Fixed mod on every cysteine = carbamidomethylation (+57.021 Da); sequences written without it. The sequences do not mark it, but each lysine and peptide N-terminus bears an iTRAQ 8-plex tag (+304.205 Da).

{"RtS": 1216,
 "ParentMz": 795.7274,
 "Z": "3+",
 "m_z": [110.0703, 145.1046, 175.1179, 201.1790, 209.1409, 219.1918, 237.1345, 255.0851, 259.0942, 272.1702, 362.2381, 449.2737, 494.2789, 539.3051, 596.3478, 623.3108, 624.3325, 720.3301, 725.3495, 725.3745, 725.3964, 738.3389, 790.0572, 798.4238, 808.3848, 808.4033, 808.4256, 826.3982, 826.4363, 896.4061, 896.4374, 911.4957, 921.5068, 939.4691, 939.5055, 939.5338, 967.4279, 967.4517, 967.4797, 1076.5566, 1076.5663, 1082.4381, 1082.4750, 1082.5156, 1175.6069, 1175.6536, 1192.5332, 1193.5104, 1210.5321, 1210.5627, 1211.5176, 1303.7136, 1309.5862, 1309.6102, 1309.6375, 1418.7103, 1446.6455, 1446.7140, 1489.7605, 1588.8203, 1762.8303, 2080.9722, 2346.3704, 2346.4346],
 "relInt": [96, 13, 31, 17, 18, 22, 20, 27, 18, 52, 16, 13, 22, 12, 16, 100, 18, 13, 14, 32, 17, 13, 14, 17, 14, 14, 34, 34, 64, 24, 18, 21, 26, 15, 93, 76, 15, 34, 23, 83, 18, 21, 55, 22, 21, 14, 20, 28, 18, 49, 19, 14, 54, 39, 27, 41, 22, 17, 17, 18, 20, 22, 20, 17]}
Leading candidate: GSFETIHVQDATGN[Deamidated]EFATR (prob. 99%)
Mods: deamidation on N14
Molecular formula: C96[13C]7H157N28[15N]O36
Precursor mass error: +2.2 ppm
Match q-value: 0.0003
Precursor neutral mass: 2384.160 Da
Residues the ladder does not order: F3-E4, T12-G13, F16-T18
Assigned peaks:
y1: 175.1179
y4: 494.2789
y5: 623.3108
y6: 738.3389
y8: 896.4061
y9: 967.4517
y10: 1082.4750
y11: 1210.5321
y12: 1309.6102
y13: 1446.6455
b1: 362.2381
b2: 449.2737
b4: 725.3745
b5: 826.4363
b6: 939.5055
b7: 1076.5663
b8: 1175.6536
b9: 1303.7136
b10: 1418.7103
b11: 1489.7605
b14: 1762.8303
y6-H2O: 720.3301
y11-H2O: 1192.5332
y11-NH3: 1193.5104
b5-H2O: 808.4033
b6-H2O: 921.5068
a5: 798.4238
parent-NH3³⁺: 790.0572
int. HV-CO: 209.1409
int. HV: 237.1345
imm(H): 110.0703

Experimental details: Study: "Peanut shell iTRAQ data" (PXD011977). Sample species: Arachis hypogaea. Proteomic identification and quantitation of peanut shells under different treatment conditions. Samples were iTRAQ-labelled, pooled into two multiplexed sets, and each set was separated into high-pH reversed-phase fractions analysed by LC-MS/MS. Experimental condition: run type: fraction series; material: shell; extract: high-pH reversed-phase peptide fraction; itraq channels: mixed treatment conditions. The protease used was trypsin. Spectra were acquired on TripleTOF 5600.